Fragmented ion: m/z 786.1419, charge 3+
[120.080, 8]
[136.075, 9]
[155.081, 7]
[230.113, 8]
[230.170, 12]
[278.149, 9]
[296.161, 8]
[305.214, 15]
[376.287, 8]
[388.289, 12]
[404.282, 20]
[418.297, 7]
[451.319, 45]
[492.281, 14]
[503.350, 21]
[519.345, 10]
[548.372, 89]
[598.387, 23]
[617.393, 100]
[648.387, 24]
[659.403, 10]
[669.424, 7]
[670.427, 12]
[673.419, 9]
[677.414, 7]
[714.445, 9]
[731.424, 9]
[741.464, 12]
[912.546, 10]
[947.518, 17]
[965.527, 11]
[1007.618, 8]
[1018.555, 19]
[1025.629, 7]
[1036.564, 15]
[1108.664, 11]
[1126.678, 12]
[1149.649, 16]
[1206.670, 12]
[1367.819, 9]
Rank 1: [+304.2071]-VVNPPTLTQLQALEPK[+304.2071] 0.99
Modified residues: a TMTpro tag on the N-terminus and a TMTpro tag on K16
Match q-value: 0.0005
Source protein: Acyl-coenzyme A thioesterase 8 (Acot8, P58137)
Species: Mus musculus
Observed mass: 2355.404 Da
Fragment matches: {"230.11": "int. TQ", "278.15": "int. PPT-H2O", "296.16": "int. PPT", "305.21": "tag ion", "376.29": "a1+", "404.28": "b1+", "451.32": "y1+", "503.35": "b2+", "548.37": "y2+", "617.39": "b3+", "659.40": "y3-H2O+", "677.41": "y3+", "714.45": "b4+", "912.55": "b6+", "1007.62": "b7-H2O+", "1025.63": "b7+", "1108.66": "b8-H2O+", "1126.68": "b8+", "1367.82": "b10+"}

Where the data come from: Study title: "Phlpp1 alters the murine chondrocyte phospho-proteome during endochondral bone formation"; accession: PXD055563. Material from Mus musculus was analysed. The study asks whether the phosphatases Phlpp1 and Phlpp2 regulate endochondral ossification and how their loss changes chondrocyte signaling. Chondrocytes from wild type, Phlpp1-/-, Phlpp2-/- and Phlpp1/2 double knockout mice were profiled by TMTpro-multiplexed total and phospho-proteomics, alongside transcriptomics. Recorded for this sample: material: chondrocytes; extract: total protein (unenriched); fraction: 01. Proteolysis: trypsin. MS/MS acquired on Orbitrap Fusion Lumos.